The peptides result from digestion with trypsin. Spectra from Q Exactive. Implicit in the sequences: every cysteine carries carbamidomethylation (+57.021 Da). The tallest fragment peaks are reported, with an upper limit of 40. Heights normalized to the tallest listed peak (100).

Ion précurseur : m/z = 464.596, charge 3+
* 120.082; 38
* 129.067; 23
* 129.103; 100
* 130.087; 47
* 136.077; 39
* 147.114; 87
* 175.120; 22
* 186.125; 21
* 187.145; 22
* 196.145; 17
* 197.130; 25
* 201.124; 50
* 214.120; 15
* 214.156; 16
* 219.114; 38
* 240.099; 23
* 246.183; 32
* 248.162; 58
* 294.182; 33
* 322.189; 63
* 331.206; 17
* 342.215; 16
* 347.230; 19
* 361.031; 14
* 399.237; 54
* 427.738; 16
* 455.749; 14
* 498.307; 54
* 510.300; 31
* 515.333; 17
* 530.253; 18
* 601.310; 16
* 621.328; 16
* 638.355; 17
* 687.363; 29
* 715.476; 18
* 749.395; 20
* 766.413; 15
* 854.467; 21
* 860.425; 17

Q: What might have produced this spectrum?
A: KNVGVQQQYVTK
Reliability: secure, 99%
Next best: n/a

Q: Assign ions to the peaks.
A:
  129.103 y1-H2O
  147.114 y1
  248.162 y2
  498.307 b5
  399.237 b4
  130.087 y1-NH3
  136.077 Imm-Y
  510.300 y4
  749.395 y6-NH3
  347.230 y3
  638.355 y5
  621.328 y5-NH3
  342.215 b3
  766.413 y6

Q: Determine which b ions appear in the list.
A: b3, b4 and b5.

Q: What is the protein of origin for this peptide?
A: Polyadenylate-binding protein RBP47B' (RBP47B', Q8VXZ9), residues 197 to 208; number of other genes with the same peptide: 1.